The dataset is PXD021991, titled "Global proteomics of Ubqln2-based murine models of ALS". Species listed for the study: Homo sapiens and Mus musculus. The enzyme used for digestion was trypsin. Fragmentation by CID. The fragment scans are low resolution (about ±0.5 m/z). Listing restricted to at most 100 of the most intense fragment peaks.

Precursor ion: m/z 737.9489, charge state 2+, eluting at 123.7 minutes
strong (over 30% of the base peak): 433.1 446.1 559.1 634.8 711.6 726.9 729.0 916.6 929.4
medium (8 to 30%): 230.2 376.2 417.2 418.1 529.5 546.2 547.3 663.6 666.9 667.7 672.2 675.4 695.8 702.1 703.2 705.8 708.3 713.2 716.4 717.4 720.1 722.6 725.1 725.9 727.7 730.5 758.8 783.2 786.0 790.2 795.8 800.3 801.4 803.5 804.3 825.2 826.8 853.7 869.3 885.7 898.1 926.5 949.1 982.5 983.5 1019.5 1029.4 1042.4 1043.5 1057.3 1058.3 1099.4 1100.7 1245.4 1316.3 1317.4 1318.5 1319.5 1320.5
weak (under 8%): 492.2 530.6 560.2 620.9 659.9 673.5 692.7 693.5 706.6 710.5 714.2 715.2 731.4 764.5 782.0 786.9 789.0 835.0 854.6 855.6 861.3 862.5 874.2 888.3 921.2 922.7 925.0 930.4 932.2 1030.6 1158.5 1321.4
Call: [+229.1629]-SEILQELGK[+229.1629]
Certainty: very strong, 99%
Modified residues: a TMT 6/10/11-plex tag on the N-terminus and a TMT 6/10/11-plex tag on K9
Formula: C60[13C]8H117N13[15N]2O20
Precursor mass error: +1.6 ppm
Backbone bonds with an ion: 8 of 8
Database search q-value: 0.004
Measured neutral mass: 1473.883 Da
Peptide ends: one end was not made by the enzyme
Ions assigned:
y1	376.2
a2	418.1
y2	433.1
b2	446.1
y3	546.2
y3 iso1	547.3
b3	559.1
b3 iso1	560.2
b4	672.2
y4	675.4
prec-18^2	729.0
b5	800.3
b5 iso1	801.4
y6	916.6
b6	929.4
b6 iso1	930.4
y7	1029.4
y7 iso1	1030.6
b7	1042.4
b7 iso1	1043.5
b8	1099.4
y8	1158.5